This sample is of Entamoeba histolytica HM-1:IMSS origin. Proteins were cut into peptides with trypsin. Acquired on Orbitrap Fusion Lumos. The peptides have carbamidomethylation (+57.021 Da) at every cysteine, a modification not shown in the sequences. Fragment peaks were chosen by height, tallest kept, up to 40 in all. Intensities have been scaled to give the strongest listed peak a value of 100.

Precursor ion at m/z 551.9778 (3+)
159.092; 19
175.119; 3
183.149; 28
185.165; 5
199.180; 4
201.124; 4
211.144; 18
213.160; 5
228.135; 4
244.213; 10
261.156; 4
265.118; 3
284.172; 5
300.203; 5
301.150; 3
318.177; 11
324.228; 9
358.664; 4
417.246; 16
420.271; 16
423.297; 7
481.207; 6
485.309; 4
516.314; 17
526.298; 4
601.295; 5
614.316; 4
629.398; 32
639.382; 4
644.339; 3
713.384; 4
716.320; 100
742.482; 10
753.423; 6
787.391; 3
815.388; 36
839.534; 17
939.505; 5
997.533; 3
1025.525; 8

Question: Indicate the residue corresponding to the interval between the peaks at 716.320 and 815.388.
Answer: A residue mass of 99.068, that of valine (V), matches the observed gap of 99.068.

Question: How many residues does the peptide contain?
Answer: A total of 15 residues.

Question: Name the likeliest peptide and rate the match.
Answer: VRDTEN[Deamidated]VPIIVVGNK, confident

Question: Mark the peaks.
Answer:
  183.149 int. PI-CO
  185.165 int. IV-CO
  211.144 int. PI
  213.160 int. IV
  261.156 y2
  301.150 b5++
  318.177 y3
  324.228 int. PII
  358.664 b6++
  417.246 y4
  420.271 y8++
  423.297 int. VPII
  516.314 y5
  601.295 b5
  629.398 y6
  716.320 b6
  742.482 y7
  787.391 a7
  815.388 b7
  839.534 y8
  997.533 a9
  1025.525 b9

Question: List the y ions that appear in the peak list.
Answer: y2, y3, y4, y5, y6, y7 and y8.

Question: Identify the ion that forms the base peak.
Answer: The peak at m/z 716.320 is b6: the first 6 residues (VRDTEN), charge 1+.

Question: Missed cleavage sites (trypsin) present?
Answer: 1 missed, following R2.

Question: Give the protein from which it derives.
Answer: Ras family GTPase (EHI_058090, C4M8B0), residues 105 to 119.